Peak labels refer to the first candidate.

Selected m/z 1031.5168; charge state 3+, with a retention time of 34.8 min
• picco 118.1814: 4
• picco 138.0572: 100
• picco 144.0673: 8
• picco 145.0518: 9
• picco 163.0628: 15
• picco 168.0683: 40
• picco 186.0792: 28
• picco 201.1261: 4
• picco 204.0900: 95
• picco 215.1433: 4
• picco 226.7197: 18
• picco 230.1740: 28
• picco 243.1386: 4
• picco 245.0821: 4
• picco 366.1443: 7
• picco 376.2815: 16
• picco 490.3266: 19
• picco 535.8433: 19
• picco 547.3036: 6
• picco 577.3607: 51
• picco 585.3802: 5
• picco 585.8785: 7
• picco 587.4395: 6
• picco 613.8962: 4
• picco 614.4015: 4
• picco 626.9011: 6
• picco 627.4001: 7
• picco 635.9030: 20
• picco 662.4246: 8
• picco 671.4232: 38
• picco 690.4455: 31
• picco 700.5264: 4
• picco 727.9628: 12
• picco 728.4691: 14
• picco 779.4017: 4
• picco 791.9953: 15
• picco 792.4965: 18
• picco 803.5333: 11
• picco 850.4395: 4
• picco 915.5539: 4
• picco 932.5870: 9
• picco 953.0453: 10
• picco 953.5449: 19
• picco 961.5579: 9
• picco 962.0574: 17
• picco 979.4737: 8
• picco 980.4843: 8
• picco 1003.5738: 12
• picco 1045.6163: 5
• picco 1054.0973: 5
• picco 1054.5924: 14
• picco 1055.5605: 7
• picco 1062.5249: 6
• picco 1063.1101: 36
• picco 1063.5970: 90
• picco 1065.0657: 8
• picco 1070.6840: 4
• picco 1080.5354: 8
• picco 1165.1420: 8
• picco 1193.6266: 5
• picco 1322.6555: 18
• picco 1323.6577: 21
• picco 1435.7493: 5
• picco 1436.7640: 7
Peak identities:
ion	m/z
b9++	671.4232
tag ion	230.1740
b8++	635.9030
b6++	535.8433
b11++ M+1	792.4965
b11++	791.9953
b10++ M+1	728.4691
b10++	727.9628
b9-H2O++	662.4246
b7++ M+1	585.8785
b8-H2O++ M+1	627.4001
b8-H2O++	626.9011
b1	587.4395
b7++	585.3802
b2	700.5264
b6	1070.6840
y2-H2O	215.1433
Proposed sequence: [+229.1629]-K[+229.1629]LPTGDVTAIQMNTNDDLDEDDLT
Probability: 90%
Elemental formula: C124[13C]8H216N30[15N]2O50S; Precursor error: +0.4 ppm; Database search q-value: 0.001; Measured neutral mass: 3091.529 Da

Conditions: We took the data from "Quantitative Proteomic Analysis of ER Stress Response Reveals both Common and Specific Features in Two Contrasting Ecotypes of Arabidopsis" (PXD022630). Taxon: Arabidopsis thaliana. Experimental condition: material: whole seedlings. Proteins were proteolysed with trypsin. Tandem mass spectra were obtained on Q Exactive by means of HCD fragmentation.